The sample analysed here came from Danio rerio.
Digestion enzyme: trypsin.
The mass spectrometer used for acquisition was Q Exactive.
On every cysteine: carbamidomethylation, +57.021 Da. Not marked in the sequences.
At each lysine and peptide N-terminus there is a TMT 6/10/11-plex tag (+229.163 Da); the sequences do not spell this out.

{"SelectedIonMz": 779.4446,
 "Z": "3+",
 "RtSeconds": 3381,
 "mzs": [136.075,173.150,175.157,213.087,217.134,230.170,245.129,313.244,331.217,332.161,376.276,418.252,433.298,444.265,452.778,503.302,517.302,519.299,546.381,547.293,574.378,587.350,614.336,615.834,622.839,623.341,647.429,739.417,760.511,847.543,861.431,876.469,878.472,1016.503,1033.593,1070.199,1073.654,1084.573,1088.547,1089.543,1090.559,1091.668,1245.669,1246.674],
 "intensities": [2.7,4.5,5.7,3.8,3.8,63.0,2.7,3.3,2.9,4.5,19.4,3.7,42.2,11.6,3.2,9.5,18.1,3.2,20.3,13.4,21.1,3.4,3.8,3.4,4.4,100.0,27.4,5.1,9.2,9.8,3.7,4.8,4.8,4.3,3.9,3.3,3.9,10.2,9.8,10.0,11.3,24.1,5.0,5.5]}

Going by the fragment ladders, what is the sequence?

Precursor m/z = 779.4446, charge = 3+, neutral mass = 2335.312 Da.

y ladder from the C-terminus, baseline water + proton = 19.018:
y1 376.276: +357.258 = K(+229.16)
y2 433.298: +57.022 = G
y3 546.381: +113.083 = L/I
y4 647.429: +101.048 = T
y5 760.511: +113.082 = L/I
y6 847.543: +87.032 = S
y8 1091.668: +244.125 = possibly F + P, or L/I + M (order not shown)
The last y ion falls 1244.65 short of MH+, which corresponds to an open gap

b ladder, read from the N-terminal end, beginning with a proton (1.007):
b1 331.217: +330.210 = T with the terminal +229.16
b2 418.252: +87.035 = S
b3 547.293: +129.041 = E
b5 1033.593: +486.300 = possibly E + K(+229.16) (order not shown)
b7 1245.669: +212.076 = possibly D + P (order not shown)

Reading, N- to C-terminus: TSE{486.300}{212.076}{244.125}SLTLGK (unresolved stretches are given as masses). Read L as L or I.

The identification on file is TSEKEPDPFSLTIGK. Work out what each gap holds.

486.300 Da is K[TMT6plex]E, whose residues add up to 486.300.
212.076 Da is PD, whose residues add up to 212.080.
244.125 Da is PF, whose residues add up to 244.121.
Total: 2335.324 Da calculated, 2335.312 Da from the precursor.

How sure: firm
Interpreted peaks: y1 at 376.276, y2 at 433.298, y3 at 546.381, y4 at 647.429, y5 at 760.511, y6 at 847.543, y8 at 1091.668, b1 at 331.217, b2 at 418.252, b3 at 547.293, b4(2+) at 452.778, b5 at 1033.593, b5(2+) at 517.302, b7 at 1245.669, b7(2+) at 623.341, y8-H2O at 1073.654, b4-NH3(2+) at 444.265, b7-H2O(2+) at 614.336, a3 at 519.299, internal PD at 213.087, internal PF-CO at 217.134, internal PF at 245.129, internal PFS at 332.161, intact tag at 230.170, b7 13C at 1246.674